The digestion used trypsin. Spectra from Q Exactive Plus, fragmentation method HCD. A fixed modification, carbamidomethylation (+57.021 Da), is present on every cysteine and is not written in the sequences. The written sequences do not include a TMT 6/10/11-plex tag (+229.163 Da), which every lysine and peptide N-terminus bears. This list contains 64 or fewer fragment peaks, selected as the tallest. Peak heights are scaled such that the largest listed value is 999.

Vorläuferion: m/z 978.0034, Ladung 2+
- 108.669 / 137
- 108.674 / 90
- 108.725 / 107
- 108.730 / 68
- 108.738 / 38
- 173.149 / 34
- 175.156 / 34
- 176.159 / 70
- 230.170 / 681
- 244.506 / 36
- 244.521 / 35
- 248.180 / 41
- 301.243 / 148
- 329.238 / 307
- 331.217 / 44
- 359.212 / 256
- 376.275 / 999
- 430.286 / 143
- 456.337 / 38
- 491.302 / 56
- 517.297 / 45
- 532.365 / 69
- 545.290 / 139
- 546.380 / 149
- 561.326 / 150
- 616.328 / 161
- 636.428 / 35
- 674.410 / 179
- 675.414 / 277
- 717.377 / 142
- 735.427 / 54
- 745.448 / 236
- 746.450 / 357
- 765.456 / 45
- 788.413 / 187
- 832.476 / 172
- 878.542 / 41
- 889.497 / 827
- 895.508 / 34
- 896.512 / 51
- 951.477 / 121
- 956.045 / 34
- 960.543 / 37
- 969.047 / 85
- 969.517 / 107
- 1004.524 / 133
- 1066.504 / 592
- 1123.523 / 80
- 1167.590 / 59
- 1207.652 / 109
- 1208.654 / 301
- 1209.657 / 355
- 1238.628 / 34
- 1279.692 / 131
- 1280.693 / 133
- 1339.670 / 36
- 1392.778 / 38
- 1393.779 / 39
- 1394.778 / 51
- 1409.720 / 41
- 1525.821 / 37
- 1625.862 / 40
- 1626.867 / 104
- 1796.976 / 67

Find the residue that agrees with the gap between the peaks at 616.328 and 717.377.
Gap: 101.049 | Match: threonine (T) | Residue mass: 101.048

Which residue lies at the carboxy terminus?
K (lysine).

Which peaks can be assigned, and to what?
whole tag: 230.170
a1: 331.217
b1: 359.212
y1: 376.275
y2: 491.302
a2: 517.297
b2: 545.290
b3: 616.328
b4: 717.377
y4: 735.427
b5: 788.413
y5: 832.476
y6: 889.497
b6: 951.477
y7: 1004.524
b7: 1066.504
b8: 1123.523
y8: 1167.590
y9: 1238.628
y10: 1339.670

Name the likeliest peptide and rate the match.
* EWATAYN[Deamidated]GPPFDK (99%)